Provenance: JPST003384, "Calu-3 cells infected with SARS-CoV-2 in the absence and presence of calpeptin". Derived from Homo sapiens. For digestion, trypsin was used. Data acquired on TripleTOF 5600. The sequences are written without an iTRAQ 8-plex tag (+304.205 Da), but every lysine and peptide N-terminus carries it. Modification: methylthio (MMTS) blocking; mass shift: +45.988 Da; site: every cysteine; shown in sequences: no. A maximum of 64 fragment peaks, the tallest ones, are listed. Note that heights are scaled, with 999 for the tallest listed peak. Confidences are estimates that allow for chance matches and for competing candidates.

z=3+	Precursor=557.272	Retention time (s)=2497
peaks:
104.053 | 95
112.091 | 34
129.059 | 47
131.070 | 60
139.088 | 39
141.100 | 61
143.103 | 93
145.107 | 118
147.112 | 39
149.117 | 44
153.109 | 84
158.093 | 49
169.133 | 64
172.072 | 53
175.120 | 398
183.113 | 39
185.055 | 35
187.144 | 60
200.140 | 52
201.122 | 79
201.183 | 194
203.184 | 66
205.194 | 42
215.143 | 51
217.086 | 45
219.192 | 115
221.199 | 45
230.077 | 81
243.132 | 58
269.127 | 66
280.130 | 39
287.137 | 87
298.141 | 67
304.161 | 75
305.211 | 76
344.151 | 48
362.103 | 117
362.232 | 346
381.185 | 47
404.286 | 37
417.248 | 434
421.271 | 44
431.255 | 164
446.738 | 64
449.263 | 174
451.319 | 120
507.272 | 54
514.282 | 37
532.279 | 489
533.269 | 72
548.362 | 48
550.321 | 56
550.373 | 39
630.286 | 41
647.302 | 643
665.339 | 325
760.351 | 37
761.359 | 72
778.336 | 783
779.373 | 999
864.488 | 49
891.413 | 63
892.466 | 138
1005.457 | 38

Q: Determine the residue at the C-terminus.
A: R (arginine).

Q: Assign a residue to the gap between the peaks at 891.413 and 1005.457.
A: Observed 114.044, residue mass 114.043, matched to asparagine (N).

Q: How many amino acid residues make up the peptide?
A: A total of 12 residues.

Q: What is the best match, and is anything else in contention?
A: GSTDNLMDDIER (confidence 0.99)

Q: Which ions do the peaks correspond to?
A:
779.373: b5
778.336: y6
647.302: y5
532.279: y4
417.248: y3
175.120: y1
362.232: b1
665.339: b4
449.263: b2
431.255: b2-18
892.466: b6
362.103: int. MDD
104.053: Imm-M
287.137: y2-17
230.077: int. DN
305.211: whole tag
304.161: y2
761.359: b5-18
891.413: y7
243.132: int. IE
550.321: b3
158.093: y1-17
421.271: a2
1005.457: y8

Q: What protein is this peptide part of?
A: T-complex protein 1 subunit theta (CCT8, P50990), residues 379 to 390.

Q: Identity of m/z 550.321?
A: m/z 550.321, ion b3, the first 3 residues (GST), charge 1+.

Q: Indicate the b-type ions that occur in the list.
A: b1, b2, b3, b4, b5 and b6.